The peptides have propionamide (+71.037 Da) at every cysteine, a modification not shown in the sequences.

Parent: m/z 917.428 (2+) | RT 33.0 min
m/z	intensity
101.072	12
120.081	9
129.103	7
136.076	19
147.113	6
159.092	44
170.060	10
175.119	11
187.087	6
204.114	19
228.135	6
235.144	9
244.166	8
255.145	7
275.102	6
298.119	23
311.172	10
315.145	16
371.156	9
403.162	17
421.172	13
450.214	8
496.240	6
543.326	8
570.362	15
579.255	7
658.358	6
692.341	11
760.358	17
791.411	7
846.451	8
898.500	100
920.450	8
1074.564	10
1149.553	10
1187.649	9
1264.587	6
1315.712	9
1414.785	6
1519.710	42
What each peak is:
175.119: y1 +R
450.214: y3 +TC
579.255: y4 +E
692.341: y5 +L
791.411: y6 +V
920.450: y7 +E
1149.553: y9 +TQ
1264.587: y10 +D
1519.710: y13 +PSA
760.358: y13(2+)
315.145: b2 +WQ
298.119: b2-NH3
371.156: int. PSAD
101.072: imm Q
159.092: imm W
Matches:
- WQPSADTQEVLETCR	0.99
Elemental formula: C77H120N22O28S
Monoisotopic mass: 1832.8363 Da
Share of listed intensity explained: 41%
Bond coverage: 9 of 14
Neutral mass: 1832.841 Da
Probable second peptide in the scan: EYQVQLDIAMQSGKPK/2 at m/z 917.98, with y1 147.113, y2 244.166, b3 421.172, y8 846.451, y10 1074.564, y11 1187.649, y12 1315.712

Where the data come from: Digestion of the proteins employed trypsin. Spectra from Q Exactive.